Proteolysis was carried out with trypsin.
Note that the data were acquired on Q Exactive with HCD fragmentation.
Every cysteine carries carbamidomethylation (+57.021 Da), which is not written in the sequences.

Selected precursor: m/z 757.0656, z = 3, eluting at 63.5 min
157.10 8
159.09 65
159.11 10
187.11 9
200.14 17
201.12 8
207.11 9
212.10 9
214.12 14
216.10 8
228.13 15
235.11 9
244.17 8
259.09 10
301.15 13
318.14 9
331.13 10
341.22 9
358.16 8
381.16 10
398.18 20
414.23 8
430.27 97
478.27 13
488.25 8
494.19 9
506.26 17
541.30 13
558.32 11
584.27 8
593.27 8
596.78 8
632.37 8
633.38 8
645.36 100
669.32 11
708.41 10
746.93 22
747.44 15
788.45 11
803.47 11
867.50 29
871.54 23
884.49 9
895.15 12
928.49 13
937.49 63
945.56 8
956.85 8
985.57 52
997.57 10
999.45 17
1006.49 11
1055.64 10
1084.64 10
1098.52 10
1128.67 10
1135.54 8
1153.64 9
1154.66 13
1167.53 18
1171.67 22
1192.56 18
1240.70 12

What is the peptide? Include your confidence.
1) FSTGLYSDQVSVNLISQPSVK | 99%

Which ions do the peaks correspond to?
645.36 → y6
430.27 → y4
985.57 → y9
1171.67 → y11
1167.53 → b11-H2O
999.45 → b9
200.14 → internal QV-CO
506.26 → b5
228.13 → internal QV
214.12 → internal VN
301.15 → internal SVN
478.27 → a5
1154.66 → y11-NH3
541.30 → y5-NH3
558.32 → y5
669.32 → b6
159.11 → internal VS-CO
1098.52 → b10
331.13 → internal SDQ
1084.64 → y10
187.11 → internal VS
318.14 → b3-H2O
235.11 → b2
494.19 → internal YSDQ
341.22 → internal NLI
207.11 → a2
414.23 → internal QVSV
488.25 → b5-H2O
216.10 → internal SQ
201.12 → internal IS
Likely interfering peptide: NPWPNVDAHSGVLLQYYGLK (3+), giving b2 212.10, b3 398.18, y7 884.49, y8 997.57, y11 1240.70